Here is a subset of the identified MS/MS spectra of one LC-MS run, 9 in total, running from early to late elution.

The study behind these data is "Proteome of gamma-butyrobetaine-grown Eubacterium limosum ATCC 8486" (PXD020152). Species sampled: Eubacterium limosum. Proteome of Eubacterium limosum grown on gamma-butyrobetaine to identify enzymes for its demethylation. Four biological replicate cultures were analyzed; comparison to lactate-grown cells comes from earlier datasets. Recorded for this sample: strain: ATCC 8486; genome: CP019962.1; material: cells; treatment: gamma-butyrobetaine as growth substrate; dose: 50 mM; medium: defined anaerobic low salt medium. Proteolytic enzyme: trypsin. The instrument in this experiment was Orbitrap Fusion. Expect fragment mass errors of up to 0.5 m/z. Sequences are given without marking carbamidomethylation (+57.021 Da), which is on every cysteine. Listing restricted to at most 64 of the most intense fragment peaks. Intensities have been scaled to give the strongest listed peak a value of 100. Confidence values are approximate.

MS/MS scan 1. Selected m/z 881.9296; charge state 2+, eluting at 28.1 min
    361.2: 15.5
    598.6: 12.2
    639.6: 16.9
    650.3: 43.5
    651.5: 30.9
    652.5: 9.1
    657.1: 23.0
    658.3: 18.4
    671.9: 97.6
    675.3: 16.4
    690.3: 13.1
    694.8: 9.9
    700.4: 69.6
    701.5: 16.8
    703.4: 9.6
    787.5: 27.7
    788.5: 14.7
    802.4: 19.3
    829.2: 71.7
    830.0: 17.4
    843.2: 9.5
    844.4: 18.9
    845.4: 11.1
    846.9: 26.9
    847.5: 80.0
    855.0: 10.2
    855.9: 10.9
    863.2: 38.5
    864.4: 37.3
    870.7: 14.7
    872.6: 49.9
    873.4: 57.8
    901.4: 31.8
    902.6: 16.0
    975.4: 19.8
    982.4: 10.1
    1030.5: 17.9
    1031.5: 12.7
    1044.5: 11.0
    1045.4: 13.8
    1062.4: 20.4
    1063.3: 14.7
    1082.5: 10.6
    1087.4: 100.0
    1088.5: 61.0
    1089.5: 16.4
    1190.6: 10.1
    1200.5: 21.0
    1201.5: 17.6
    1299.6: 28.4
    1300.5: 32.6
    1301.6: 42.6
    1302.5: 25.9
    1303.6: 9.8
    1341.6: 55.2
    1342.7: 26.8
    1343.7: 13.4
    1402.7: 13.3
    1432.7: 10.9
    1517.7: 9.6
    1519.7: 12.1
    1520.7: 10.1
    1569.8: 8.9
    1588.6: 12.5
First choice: NQSMTLGENSPIESVR at M+1 - confident, 99%
Molecular formula: C71H120N22O28S
Matched intensity: 44%
Peak annotations:
361.2 → y3
657.1 → b6-H2O
675.3 → b6
700.4 → y6
701.5 → y6 M+1
787.5 → y7
788.5 → y7 M+1
843.2 → b8-H2O
844.4 → b8-NH3
845.4 → b8-NH3 M+1
872.6 → precursor-H2O²⁺
901.4 → y8
975.4 → b9
1030.5 → y9
1031.5 → y9 M+1
1044.5 → b10-H2O
1045.4 → b10-NH3
1062.4 → b10
1063.3 → b10 M+1
1087.4 → y10
1088.5 → y10 M+1
1200.5 → y11
1201.5 → y11 M+1
1301.6 → y12
1302.5 → y12 M+1
1432.7 → y13
1519.7 → y14
1520.7 → y14 M+1

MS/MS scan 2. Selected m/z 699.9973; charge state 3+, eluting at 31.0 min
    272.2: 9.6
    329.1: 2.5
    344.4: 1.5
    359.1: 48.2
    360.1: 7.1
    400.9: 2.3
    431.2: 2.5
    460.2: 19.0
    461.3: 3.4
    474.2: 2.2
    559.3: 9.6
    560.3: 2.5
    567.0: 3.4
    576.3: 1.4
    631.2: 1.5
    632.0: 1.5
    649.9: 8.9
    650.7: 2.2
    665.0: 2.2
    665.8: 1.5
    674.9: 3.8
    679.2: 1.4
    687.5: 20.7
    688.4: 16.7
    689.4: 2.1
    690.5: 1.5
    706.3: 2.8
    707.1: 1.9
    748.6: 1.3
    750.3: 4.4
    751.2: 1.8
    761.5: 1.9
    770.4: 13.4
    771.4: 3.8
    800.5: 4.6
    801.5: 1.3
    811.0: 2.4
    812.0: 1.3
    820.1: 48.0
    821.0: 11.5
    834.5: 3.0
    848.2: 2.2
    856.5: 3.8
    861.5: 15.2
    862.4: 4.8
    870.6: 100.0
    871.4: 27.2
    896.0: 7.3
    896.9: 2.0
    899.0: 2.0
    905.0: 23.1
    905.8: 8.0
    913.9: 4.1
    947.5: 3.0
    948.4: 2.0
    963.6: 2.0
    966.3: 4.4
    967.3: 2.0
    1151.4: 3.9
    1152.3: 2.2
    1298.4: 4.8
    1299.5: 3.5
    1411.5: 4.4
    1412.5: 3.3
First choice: TAEEN[+0.9840]GFSEGQFIQVTSPR - probable, 95%
Molecular formula: C90H136N24O34
Matched intensity: 77%
Peak annotations:
272.2 → y2
359.1 → y3
360.1 → y3 M+1
400.9 → y7²⁺
431.2 → b4
460.2 → y4
461.3 → y4 M+1
474.2 → y8²⁺
559.3 → y5
560.3 → y5 M+1
649.9 → b12²⁺
674.9 → y12²⁺
687.5 → y6
706.3 → b13²⁺
750.3 → b7
751.2 → b7 M+1
770.4 → b14²⁺
800.5 → y7
801.5 → y7 M+1
811.0 → b15-H2O²⁺
820.1 → b15²⁺
834.5 → y15²⁺
861.5 → b16-H2O²⁺
870.6 → b16²⁺
899.0 → y16²⁺
905.0 → b17-H2O²⁺
913.9 → b17²⁺
947.5 → y8
963.6 → y17²⁺
966.3 → b9
967.3 → b9 M+1
1151.4 → b11
1152.3 → b11 M+1
1298.4 → b12
1299.5 → b12 M+1
1411.5 → b13
1412.5 → b13 M+1

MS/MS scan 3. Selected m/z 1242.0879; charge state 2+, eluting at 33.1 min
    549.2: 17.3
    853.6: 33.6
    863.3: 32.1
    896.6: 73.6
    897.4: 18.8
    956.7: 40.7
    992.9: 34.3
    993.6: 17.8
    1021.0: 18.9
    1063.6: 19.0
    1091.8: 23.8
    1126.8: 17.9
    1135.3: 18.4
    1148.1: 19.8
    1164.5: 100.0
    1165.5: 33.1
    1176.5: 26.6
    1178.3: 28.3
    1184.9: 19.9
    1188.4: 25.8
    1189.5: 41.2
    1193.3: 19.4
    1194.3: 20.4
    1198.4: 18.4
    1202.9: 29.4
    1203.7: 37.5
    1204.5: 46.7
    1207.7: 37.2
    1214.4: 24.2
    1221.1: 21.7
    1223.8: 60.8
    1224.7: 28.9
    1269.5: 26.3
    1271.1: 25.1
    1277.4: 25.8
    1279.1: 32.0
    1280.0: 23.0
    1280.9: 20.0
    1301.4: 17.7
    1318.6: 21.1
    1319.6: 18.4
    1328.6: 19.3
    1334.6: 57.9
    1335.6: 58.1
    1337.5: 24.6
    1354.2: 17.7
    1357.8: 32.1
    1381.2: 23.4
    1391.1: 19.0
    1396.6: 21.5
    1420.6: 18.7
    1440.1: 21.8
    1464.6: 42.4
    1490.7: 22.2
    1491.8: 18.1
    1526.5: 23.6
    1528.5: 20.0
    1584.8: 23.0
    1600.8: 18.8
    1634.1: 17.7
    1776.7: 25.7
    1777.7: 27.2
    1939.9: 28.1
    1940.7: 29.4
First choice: WNEIYGQQEGITAEANEAFVGR at M+1 - probable, 90%
Molecular formula: C109H160N30O37
Matched intensity: 26%
Peak annotations:
549.2 → y5
863.3 → y8
1063.6 → y10
1164.5 → y11
1165.5 → y11 M+1
1188.4 → b10-NH3
1318.6 → b11
1319.6 → b11 M+1
1334.6 → y13
1335.6 → y13 M+1
1490.7 → b13
1491.8 → b13 M+1
1776.7 → y17 or a16
1939.9 → y18

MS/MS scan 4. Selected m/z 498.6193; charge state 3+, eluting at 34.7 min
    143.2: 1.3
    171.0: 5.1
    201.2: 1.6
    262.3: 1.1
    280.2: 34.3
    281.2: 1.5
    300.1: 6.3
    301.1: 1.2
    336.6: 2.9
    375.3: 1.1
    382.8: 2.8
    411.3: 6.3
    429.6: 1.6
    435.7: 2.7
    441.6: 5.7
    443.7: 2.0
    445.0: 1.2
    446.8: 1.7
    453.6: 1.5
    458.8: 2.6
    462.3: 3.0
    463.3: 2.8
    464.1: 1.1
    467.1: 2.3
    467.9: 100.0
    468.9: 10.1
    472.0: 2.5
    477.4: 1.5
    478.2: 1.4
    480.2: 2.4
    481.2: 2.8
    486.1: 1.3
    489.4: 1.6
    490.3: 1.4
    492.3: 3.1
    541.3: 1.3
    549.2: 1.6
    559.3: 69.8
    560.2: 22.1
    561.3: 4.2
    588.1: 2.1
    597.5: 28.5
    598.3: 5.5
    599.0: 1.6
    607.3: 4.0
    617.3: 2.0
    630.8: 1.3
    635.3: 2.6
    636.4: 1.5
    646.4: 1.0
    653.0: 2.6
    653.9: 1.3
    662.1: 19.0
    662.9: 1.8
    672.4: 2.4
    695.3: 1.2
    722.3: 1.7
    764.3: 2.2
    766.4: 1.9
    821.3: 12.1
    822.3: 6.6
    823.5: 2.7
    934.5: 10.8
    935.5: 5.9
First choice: GIEPPIDVLPSLSR at M+1 - confident, 99%
Molecular formula: C67H113N17O21
Matched intensity: 77%
Peak annotations:
171.0 → b2
280.2 → y5²⁺
300.1 → b3
411.3 → b8²⁺
443.7 → y8²⁺
458.8 → b9-H2O²⁺
462.3 → y4
467.9 → b9²⁺
559.3 → y5
560.2 → y5 M+1
597.5 → y11²⁺
607.3 → b6
653.0 → y12-H2O²⁺
662.1 → y12²⁺
672.4 → y6
821.3 → b8
822.3 → b8 M+1
934.5 → b9
935.5 → b9 M+1

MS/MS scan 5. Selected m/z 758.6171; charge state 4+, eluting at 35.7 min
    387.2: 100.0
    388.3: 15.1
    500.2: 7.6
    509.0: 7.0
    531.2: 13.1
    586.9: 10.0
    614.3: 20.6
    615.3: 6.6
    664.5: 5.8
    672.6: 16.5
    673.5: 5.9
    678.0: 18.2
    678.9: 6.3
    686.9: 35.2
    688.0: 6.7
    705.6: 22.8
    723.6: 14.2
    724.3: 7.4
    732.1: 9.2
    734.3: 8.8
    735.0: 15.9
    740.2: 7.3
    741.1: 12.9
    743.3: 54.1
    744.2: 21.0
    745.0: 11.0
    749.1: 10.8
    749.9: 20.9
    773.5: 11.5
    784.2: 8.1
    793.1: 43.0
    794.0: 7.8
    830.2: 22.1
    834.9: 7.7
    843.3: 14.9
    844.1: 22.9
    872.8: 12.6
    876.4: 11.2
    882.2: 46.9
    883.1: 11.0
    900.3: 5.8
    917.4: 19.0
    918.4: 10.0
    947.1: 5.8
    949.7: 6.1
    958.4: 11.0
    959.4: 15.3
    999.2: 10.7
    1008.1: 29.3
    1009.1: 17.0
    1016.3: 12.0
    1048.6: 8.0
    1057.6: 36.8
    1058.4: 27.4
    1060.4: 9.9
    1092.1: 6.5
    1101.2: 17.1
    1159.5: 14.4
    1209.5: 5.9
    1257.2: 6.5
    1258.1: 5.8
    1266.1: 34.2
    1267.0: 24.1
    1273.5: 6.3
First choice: ADEEDDIRVETVLVTDDVVSSENIPDR at M+1 - confident, 99%
Molecular formula: C125H204N34O53
Matched intensity: 55%
Peak annotations:
387.2 → y3
388.3 → y3 M+1
500.2 → y4
586.9 → b10²⁺
614.3 → y5
615.3 → y5 M+1
686.9 → b12²⁺
724.3 → y13²⁺
734.3 → b13-H2O²⁺
743.3 → y6
744.2 → y6 M+1
773.5 → y14²⁺
793.1 → b14²⁺
830.2 → y15²⁺ or y7
843.3 → b15²⁺
917.4 → y8
918.4 → y8 M+1
958.4 → b17²⁺
1008.1 → b18²⁺
1016.3 → y9
1048.6 → b19-H2O²⁺
1057.6 → b19²⁺
1092.1 → b20-H2O²⁺
1101.2 → b20²⁺
1209.5 → b22²⁺
1257.2 → b23-H2O²⁺
1266.1 → b23²⁺
1273.5 → b11

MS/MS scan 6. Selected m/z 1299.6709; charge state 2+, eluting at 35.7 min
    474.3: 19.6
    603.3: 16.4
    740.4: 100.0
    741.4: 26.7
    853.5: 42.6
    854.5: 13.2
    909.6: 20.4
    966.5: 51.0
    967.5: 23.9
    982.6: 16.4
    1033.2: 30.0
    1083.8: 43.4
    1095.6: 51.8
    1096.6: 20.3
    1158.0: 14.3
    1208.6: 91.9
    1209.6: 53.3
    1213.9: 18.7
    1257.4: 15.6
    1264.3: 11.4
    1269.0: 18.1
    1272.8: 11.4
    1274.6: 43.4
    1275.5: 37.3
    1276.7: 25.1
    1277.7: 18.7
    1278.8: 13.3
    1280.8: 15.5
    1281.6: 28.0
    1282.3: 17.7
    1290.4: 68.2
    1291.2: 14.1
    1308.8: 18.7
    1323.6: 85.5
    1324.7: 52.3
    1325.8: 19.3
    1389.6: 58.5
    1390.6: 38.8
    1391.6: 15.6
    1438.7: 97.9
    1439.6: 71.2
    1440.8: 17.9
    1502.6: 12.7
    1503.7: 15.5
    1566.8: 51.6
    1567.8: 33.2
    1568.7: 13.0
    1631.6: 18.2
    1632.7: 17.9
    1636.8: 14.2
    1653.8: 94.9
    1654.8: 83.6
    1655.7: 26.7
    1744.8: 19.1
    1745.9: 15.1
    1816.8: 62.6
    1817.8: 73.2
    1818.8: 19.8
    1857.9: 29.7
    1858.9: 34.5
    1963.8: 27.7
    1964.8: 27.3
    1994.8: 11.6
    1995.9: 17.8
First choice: GNLFTTFYSKDDIELIHESVLR at M+1 - confident, 99%
Molecular formula: C118H181N29O37
Matched intensity: 83%
Peak annotations:
474.3 → y4
603.3 → y5
740.4 → y6
741.4 → y6 M+1
853.5 → y7
854.5 → y7 M+1
966.5 → y8
967.5 → y8 M+1
982.6 → y16²⁺
1033.2 → y17²⁺
1083.8 → y18²⁺
1095.6 → y9
1096.6 → y9 M+1
1208.6 → y10
1209.6 → y10 M+1
1213.9 → y20²⁺
1257.4 → b11-NH3
1274.6 → b11
1275.5 → b11 M+1
1290.4 → precursor-H2O²⁺
1323.6 → y11
1324.7 → y11 M+1
1389.6 → b12
1390.6 → b12 M+1
1438.7 → y12
1439.6 → y12 M+1
1502.6 → b13
1566.8 → y13
1567.8 → y13 M+1
1631.6 → b14
1632.7 → b14 M+1
1636.8 → y14-NH3
1653.8 → y14
1654.8 → y14 M+1
1744.8 → b15
1745.9 → b15 M+1
1816.8 → y15
1817.8 → y15 M+1
1857.9 → b16
1858.9 → b16 M+1
1963.8 → y16
1964.8 → y16 M+1
1994.8 → b17

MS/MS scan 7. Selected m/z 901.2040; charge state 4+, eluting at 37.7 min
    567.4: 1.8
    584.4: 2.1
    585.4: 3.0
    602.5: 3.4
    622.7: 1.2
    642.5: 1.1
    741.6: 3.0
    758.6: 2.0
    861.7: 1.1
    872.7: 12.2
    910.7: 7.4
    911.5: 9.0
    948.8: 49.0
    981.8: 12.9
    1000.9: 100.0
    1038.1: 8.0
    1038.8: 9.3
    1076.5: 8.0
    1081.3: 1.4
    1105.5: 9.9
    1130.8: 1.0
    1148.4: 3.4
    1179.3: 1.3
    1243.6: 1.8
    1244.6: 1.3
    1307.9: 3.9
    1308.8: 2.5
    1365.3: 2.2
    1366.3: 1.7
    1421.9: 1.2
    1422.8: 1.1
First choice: ASESNLGVIDPEQVNIMLHGHDPNLAEMIAVASK at M+2 - probable, 90%
Molecular formula: C154H251N43O52S2
Matched intensity: 14%
Peak annotations:
584.4 → b6-H2O
585.4 → b6-NH3
602.5 → b6
741.6 → b8-NH3
758.6 → b8
910.7 → y25³⁺
1038.1 → y29³⁺
1148.4 → y32³⁺
1307.9 → y24²⁺
1365.3 → y25²⁺

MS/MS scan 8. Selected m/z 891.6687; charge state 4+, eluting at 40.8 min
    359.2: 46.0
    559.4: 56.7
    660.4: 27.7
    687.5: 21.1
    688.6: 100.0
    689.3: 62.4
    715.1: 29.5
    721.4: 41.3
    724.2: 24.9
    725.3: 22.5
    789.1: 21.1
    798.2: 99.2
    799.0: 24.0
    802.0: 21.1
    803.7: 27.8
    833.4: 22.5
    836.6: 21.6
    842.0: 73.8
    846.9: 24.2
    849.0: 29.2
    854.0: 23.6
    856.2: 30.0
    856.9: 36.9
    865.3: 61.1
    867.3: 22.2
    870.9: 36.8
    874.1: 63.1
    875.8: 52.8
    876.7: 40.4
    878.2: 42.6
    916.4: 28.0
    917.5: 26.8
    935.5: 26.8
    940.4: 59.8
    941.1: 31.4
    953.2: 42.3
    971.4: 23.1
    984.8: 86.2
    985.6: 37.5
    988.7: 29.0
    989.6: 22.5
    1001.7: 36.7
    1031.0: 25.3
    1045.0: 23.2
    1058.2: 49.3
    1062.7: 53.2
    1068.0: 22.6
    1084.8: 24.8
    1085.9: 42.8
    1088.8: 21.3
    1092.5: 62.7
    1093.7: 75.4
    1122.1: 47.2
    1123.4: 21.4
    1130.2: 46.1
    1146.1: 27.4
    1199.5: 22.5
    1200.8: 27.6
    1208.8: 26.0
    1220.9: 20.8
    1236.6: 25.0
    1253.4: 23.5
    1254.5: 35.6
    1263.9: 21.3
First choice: FNTVVADEETFTTNLEGVFAGGDCANDGASIAIR at M+2 - probable, 85%
Molecular formula: C152H233N41O56S
Matched intensity: 27%
Peak annotations:
359.2 → y3
559.4 → y5
660.4 → y13²⁺
687.5 → y7
875.8 → y18²⁺
916.4 → y9
940.4 → y19²⁺
984.8 → b18²⁺
1058.2 → b19²⁺
1084.8 → b20-H2O²⁺
1093.7 → b20²⁺
1122.1 → b21²⁺
1146.1 → y23-H2O²⁺
1236.6 → b11-NH3
1253.4 → b11

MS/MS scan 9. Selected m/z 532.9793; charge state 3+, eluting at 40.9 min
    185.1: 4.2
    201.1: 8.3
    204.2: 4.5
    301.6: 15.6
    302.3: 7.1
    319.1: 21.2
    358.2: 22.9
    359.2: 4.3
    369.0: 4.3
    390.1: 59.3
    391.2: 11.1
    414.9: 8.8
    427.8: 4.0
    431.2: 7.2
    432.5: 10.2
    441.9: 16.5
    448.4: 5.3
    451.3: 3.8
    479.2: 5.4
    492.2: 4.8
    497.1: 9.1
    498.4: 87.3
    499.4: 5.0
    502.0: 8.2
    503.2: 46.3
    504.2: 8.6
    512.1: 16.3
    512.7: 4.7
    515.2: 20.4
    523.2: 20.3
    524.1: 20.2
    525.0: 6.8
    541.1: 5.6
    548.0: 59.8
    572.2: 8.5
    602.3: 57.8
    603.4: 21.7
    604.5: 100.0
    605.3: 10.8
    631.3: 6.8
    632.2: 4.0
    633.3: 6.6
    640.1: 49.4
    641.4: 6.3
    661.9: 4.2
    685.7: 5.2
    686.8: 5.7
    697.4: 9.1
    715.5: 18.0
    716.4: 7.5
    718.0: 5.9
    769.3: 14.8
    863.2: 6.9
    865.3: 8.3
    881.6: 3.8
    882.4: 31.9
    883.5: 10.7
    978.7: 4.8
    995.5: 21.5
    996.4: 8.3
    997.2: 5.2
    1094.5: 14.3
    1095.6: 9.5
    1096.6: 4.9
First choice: ILNIADEIIVLAN[+0.9840]GK - confident, 98%
Molecular formula: C72H125N17O23
Matched intensity: 74%
Peak annotations:
204.2 → y2
301.6 → y6²⁺
319.1 → y3
358.2 → y7²⁺
390.1 → y4
391.2 → y4 M+1
414.9 → y8²⁺
441.9 → b8²⁺
479.2 → y9²⁺
498.4 → b9²⁺
503.2 → y5
504.2 → y5 M+1
548.0 → b10²⁺
572.2 → y11²⁺
602.3 → y6
603.4 → y6 M+1
604.5 → b11²⁺
640.1 → b12²⁺
697.4 → b13²⁺
715.5 → y7
716.4 → y7 M+1
769.3 → b7
882.4 → b8
883.5 → b8 M+1
995.5 → b9
996.4 → b9 M+1
1094.5 → b10
1095.6 → b10 M+1